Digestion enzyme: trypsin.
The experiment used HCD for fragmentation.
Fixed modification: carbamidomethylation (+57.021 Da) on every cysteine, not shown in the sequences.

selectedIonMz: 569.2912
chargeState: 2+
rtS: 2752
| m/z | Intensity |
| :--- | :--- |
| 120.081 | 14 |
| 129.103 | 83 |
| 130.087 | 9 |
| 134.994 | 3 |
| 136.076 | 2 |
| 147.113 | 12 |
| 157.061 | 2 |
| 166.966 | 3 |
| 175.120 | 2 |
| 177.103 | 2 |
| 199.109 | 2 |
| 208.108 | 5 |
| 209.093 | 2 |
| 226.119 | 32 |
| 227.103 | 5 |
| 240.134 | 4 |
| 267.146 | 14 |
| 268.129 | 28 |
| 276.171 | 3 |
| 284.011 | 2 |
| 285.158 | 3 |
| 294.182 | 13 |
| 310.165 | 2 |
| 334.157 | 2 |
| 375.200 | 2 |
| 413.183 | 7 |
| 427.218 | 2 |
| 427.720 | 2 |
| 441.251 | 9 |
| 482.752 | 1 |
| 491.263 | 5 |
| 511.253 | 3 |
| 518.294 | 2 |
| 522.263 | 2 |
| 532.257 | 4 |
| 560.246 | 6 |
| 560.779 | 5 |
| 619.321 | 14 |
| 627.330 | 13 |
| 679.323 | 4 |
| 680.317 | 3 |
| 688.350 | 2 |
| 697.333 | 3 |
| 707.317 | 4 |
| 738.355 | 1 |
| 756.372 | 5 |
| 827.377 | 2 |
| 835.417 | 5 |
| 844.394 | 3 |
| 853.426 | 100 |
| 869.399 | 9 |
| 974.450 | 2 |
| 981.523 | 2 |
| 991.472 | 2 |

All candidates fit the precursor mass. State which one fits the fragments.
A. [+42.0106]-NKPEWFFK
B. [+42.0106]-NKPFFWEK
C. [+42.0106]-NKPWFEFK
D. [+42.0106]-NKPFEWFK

A, i.e. [+42.0106]-NKPEWFFK. Matched fragment ions of the b and y series: 15 for A, 9 for B, 11 for C and 11 for D.

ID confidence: very high, 99%
Ions assigned:
mz,ion
120.081,F immonium
129.103,y1-H2O
130.087,y1-NH3
147.113,y1
157.061,b1
199.109,internal PE-CO
209.093,internal PE-H2O
227.103,internal PE
267.146,b2-H2O
268.129,b2-NH3
276.171,y2-H2O
285.158,b2
294.182,y2
334.157,internal WF
413.183,internal PEW
427.218,y6++
427.720,y6++ isotope
441.251,y3
482.752,y7-NH3++
491.263,y7++
511.253,b4
560.779,prec-NH3++
627.330,y4
679.323,b5-H2O
697.333,b5
707.317,internal PEWFF
756.372,y5
827.377,b6-NH3
835.417,y6-H2O
844.394,b6
853.426,y6
974.450,b7-NH3
981.523,y7
991.472,b7